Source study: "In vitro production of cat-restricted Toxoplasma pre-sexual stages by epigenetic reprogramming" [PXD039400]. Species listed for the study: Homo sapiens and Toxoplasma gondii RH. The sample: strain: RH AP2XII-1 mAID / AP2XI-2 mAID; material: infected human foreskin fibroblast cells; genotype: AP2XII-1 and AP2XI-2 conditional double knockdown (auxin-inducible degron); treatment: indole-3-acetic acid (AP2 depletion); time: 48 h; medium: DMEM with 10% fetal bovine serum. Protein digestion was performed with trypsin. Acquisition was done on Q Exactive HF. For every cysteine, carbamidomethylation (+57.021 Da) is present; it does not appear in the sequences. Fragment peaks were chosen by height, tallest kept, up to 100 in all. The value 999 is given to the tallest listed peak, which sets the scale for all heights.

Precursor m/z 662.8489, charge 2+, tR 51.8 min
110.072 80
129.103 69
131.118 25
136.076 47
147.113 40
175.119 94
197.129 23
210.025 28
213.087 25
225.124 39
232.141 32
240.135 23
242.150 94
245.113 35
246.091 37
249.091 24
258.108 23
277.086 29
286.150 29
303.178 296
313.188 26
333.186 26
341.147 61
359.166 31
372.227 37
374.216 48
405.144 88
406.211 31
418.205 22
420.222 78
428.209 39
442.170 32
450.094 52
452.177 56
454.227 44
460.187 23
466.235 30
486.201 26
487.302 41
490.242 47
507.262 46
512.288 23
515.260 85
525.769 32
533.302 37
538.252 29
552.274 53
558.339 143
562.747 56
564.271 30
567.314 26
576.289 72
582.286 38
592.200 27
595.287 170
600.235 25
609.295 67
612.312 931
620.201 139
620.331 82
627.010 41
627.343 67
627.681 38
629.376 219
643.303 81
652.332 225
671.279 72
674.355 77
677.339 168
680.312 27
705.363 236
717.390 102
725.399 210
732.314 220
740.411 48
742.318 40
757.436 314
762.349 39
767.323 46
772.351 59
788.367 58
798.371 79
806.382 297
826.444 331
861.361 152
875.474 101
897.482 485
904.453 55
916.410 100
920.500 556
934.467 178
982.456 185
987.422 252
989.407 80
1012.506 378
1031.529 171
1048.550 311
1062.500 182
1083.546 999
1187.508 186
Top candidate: LQADATLPPDQR (prob. 99%)
Mods: none; Elemental formula: C56H93N17O20; Theoretical neutral mass: 1323.6783 Da; Precursor mass error: +3.7 ppm; Explained intensity: 37%; Protein's organism: Toxoplasma gondii
Annotated peaks:
175.119 y1
303.178 y2
418.205 y3
515.260 y4
612.312 y5
725.399 y6
826.444 y7
897.482 y8
1012.506 y9
1083.546 y10
242.150 b2
313.188 b3
286.150 y2-NH3
595.287 y5-NH3
225.124 b2-NH3
582.286 b6-H2O
258.108 internal ADA
341.147 internal PDQ